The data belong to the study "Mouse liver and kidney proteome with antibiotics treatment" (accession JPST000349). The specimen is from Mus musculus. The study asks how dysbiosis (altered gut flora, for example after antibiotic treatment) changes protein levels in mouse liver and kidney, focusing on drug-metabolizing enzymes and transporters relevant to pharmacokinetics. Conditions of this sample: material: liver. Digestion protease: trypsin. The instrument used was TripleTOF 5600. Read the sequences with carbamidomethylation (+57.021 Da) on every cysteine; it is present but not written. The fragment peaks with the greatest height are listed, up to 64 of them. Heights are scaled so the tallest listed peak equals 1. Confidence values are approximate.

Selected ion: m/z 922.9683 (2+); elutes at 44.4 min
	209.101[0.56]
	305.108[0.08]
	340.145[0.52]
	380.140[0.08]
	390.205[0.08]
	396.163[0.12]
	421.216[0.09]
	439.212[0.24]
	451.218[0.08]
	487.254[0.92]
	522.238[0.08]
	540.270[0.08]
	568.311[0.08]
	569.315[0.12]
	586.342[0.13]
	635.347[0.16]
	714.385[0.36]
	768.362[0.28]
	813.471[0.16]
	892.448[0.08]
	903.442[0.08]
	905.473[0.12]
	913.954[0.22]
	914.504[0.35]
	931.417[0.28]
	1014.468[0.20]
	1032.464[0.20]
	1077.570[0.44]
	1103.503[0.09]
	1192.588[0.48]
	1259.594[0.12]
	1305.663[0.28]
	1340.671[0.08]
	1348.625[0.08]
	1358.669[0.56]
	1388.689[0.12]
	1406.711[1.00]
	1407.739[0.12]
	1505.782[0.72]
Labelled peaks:
1406.71 → y13
487.25 → y5
1505.78 → y14
209.10 → b2
1358.67 → b12
340.15 → b3
1192.59 → y11
1077.57 → y10
714.39 → y7
914.50 → y9
768.36 → b7
931.42 → b8
1305.66 → y12
439.21 → b4
913.95 → precursor-H2O++
1014.47 → b9-H2O
1032.46 → b9
813.47 → y8
586.34 → y6
569.32 → y6-NH3
1259.59 → b11
1388.69 → y13-H2O
540.27 → b5
1340.67 → b12-H2O
380.14 → DYT internal
390.21 → y4
522.24 → b5-H2O
568.31 → y6-H2O
Possible sequences:
1. AHMVTLDYTVQVPGTGR: 99%
Modified residues: none
Elemental formula: C80H129N23O25S
Precursor error: -1.6 ppm
Bond coverage: 12 of 16
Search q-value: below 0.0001
Protein match: Glycine N-methyltransferase (Gnmt, Q9QXF8)
Residues: 214-230
Protein's organism: Mus musculus
Observed mass: 1843.922 Da
Residues the ladder does not order: A1-H2, G14-R17